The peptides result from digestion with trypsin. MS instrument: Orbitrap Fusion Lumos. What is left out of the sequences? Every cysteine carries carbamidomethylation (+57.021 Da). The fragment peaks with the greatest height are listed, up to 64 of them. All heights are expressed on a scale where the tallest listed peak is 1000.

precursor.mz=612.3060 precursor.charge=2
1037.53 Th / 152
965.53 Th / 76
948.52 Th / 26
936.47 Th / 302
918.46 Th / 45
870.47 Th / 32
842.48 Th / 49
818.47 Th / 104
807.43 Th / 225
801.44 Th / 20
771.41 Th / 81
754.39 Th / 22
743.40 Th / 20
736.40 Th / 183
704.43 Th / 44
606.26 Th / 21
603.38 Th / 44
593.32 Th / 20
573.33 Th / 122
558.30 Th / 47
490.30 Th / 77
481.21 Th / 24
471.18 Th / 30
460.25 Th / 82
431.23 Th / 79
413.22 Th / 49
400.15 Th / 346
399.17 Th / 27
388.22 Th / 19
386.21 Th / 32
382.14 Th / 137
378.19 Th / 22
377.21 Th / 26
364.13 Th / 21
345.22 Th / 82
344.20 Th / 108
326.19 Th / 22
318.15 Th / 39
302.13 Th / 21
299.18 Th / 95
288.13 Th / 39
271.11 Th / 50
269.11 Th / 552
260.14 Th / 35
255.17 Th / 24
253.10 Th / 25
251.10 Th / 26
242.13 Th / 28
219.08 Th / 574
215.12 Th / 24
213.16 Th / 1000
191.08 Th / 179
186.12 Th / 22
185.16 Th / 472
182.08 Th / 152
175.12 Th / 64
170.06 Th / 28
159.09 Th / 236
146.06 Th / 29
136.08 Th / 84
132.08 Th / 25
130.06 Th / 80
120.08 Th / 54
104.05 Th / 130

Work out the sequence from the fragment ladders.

Since the precursor at m/z 612.3060 has charge 2+, its neutral mass is 1222.597 Da.

y series, reading in from the C-terminus, initial value water plus a proton (19.018):
y1 175.12: +156.10 = R
y3 345.22: +170.10 = a gap (could be A + V, or G + L/I, in either order)
y4 460.25: +115.03 = D
y5 573.33: +113.08 = L/I
y6 736.40: +163.07 = Y
y7 807.43: +71.03 = A
y8 936.47: +129.04 = E
y9 1037.53: +101.06 = T
From: last y ion; to: whole peptide (MH+); difference: 186.07 = W

Sequence with mass gaps: WTEAYLD[gap 170.10]R. Leu and Ile weigh the same, so both are written L.

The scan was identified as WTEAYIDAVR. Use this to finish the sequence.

The gap of 170.10 is AV, calculated 170.106.
Whole peptide: calculated 1222.598 Da, measured 1222.597.

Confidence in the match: near certain, 99%
Peak labels:
  136.08 immonium Y
  159.09 immonium W
  175.12 y1
  260.14 a2
  288.13 b2
  302.13 TEA internal
  345.22 y3
  399.17 b3-H2O
  460.25 y4
  573.33 y5
  736.40 y6
  807.43 y7
  918.46 y8-H2O
  936.47 y8
  1037.53 y9